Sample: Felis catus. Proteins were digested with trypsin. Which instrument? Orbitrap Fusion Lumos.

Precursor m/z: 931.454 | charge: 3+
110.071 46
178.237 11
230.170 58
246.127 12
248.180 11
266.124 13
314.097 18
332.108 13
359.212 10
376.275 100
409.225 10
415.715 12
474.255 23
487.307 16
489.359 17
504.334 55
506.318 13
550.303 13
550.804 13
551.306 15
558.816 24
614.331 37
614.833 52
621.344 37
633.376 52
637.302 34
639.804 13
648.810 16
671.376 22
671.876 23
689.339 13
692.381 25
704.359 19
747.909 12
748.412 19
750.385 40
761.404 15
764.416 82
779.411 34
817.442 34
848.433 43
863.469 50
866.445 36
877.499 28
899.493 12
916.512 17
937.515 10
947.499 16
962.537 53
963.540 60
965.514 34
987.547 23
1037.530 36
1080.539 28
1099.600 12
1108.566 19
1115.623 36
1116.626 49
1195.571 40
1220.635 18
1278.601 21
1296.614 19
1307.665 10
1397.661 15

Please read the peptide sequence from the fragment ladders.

The precursor ion (m/z 931.454, charge 3+) has a neutral mass of 2791.340 Da.

Stepping through the y ions from the C-terminus, beginning from water plus a proton (19.018):
y1 376.275: +357.257 = K(+229.16)
y2 504.334: +128.059 = Q
y3 633.376: +129.042 = E
y4 764.416: +131.040 = M
y5 877.499: +113.083 = L/I
y6 1037.530: +160.031 = C(+57.02)
y7 1108.566: +71.036 = A
y? 1397.661: +289.095 = an unread stretch
Mass difference, last y ion to MH+: 1394.69 = an unread stretch

For the b series, read from the N-terminus and start from a proton (1.007):
b2 506.318: +505.311 = a gap consistent with L/I + Y, after taking off the terminal +229.16
b3 621.344: +115.026 = D
b4 692.381: +71.037 = A
b5 779.411: +87.030 = S
b6 866.445: +87.034 = S
b7 965.514: +99.069 = V
b8 1080.539: +115.025 = D
b9 1195.571: +115.032 = D
b10 1296.614: +101.043 = T

The complement of y 1397.661 lies 99.08 from b 1296.614: V

Sequence with mass gaps: {505.311}DASSVDDTV{289.095}AC(cam)LMEQK(tmt). I and L are not distinguished.

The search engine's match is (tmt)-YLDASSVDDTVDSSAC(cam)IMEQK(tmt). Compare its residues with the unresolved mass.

(tmt)-YL weighs 505.310, for the gap of 505.311.
DSS weighs 289.091, for the gap of 289.095.
The whole peptide comes to 2791.330 Da, against 2791.340 measured.

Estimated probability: 99%
Assigned peaks:
376.275 → y1
504.334 → y2
633.376 → y3
764.416 → y4
877.499 → y5
1037.530 → y6
1108.566 → y7
1397.661 → y10
506.318 → b2
621.344 → b3
692.381 → b4
779.411 → b5
866.445 → b6
965.514 → b7
1080.539 → b8
1195.571 → b9
1296.614 → b10
487.307 → y2-NH3
761.404 → b5-H2O
848.433 → b6-H2O
947.499 → b7-H2O
1278.601 → b10-H2O
937.515 → a7
314.097 → int DDT-H2O
332.108 → int DDT
230.170 → tag ion
Another precursor seems to contribute: (tmt)-EYDLIVHQLATYPDVNNSIK(tmt) (3+), giving y2 489.359, b3 637.302, b4 750.385, b5 863.469, b6 962.537, b7 1099.600, y8 1115.623